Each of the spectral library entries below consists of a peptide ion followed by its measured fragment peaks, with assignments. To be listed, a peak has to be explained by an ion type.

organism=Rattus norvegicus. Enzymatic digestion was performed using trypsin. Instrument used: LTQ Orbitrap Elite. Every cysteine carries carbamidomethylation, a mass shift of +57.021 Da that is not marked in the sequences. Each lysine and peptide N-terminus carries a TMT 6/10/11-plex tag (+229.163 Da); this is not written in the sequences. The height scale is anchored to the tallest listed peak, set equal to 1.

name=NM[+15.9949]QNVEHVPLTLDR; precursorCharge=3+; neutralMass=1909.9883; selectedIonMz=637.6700
# mz;Rel. Int.;annotation
102.055;0.039;Imm-E
110.071;0.807;Imm-H
158.092;0.034;y1-NH3
175.119;0.302;y1
183.149;0.047;int. PL-CO
209.139;0.093;int. HV-CO
211.145;0.037;int. PL
230.170;0.251;tag ion
237.134;0.045;int. HV
249.098;0.034;int. EH-H2O
267.108;0.056;int. EH
273.119;0.060;y2-NH3
294.180;0.034;int. PLT-H2O
312.192;0.054;int. PLT
316.217;0.054;a1
344.212;0.060;b1
357.710;0.038;y6^2+
491.250;0.042;b2
504.277;0.061;y4
540.302;0.030;y9^2+
549.765;0.132;b7^2+
617.363;0.059;y5
619.310;0.052;b3
669.352;0.134;b4-CH4SO
696.405;0.033;y6-H2O
697.389;0.068;y6-NH3
714.415;1.000;y6
733.350;0.153;b4
768.418;0.081;b5-CH4SO
804.426;0.031;a5
813.484;0.114;y7
832.417;0.110;b5
897.463;0.259;b6-CH4SO
950.544;0.084;y8
961.461;0.332;b6
1079.587;0.050;y9
Certainty: 0.99

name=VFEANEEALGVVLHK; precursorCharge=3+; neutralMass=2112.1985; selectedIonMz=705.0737
# mz;Rel. Int.;annotation
102.055;0.448;Imm-E
110.071;0.257;Imm-H
120.081;0.071;Imm-F
230.170;0.579;tag ion
241.083;0.059;int. EE-H2O
244.094;0.082;int. NE
256.167;0.062;int. GVV
257.171;0.356;y2^2+
259.092;0.110;int. EE
270.182;0.068;int. LGV
301.245;0.070;a1
313.713;0.111;y3^2+
329.240;0.122;b1
363.249;0.086;y4^2+
376.276;1.000;y1
476.306;0.113;b2
513.335;0.728;y2
589.365;0.060;y9-NH3^2+
605.350;0.203;b3
626.419;0.478;y3
676.387;0.312;b4
725.487;0.272;y4
790.431;0.326;b5
881.578;0.226;y6
919.472;0.284;b6
Certainty: 0.99

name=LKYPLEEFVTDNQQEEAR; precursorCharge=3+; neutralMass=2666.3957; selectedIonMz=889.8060
# mz;Rel. Int.;annotation
120.081;0.103;Imm-F
175.119;0.242;y1
230.170;1.000;tag ion
246.157;0.194;y2
315.261;0.292;a1
343.254;0.440;b1
432.292;0.388;b3^2+
537.365;0.285;b5^2+
601.880;0.425;b6^2+
666.402;0.678;b7^2+
739.948;0.466;b8^2+
874.417;0.409;y7
989.446;0.212;y8
1189.568;0.252;y10
Certainty: 0.99

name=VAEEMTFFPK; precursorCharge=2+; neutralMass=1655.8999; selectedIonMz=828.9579
# mz;Rel. Int.;annotation
120.081;0.116;Imm-F
230.170;1.000;tag ion
301.244;0.384;a1
329.238;0.298;b1
376.275;0.325;y1
400.278;0.120;b2
473.328;0.890;y2
529.323;0.141;b3
620.404;0.196;y3
658.360;0.388;b4
789.402;0.229;b5
890.451;0.312;b6
Certainty: 0.99

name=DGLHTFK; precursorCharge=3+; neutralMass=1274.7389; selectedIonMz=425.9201
# mz;Rel. Int.;annotation
110.072;1.000;Imm-H
120.081;0.114;Imm-F
230.170;0.423;tag ion
239.114;0.037;int. HT
326.685;0.096;b4^2+
345.198;0.087;b1
372.223;0.080;y4-H2O^2+
374.224;0.042;a2
376.276;0.406;y1
377.209;0.065;b5^2+
402.218;0.372;b2
419.917;0.123;precursor-H2O^3+
487.308;0.467;a3
515.302;0.768;b3
523.344;0.351;y2
606.381;0.029;y3-H2O
624.394;0.298;y3
652.360;0.050;b4
743.436;0.027;y4-H2O
Certainty: 0.99

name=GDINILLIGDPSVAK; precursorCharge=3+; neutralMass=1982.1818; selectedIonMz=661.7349
# mz;Rel. Int.;annotation
230.171;0.292;tag ion
365.740;0.150;y5^2+
376.275;0.370;y1
402.220;0.179;b2
447.312;0.589;y2
546.385;0.205;y3
629.345;0.995;b4
633.419;0.222;y4
730.466;0.698;y5
742.430;1.000;b5
855.513;0.577;b6
902.527;0.200;y7
968.614;0.179;b7
Certainty: 0.99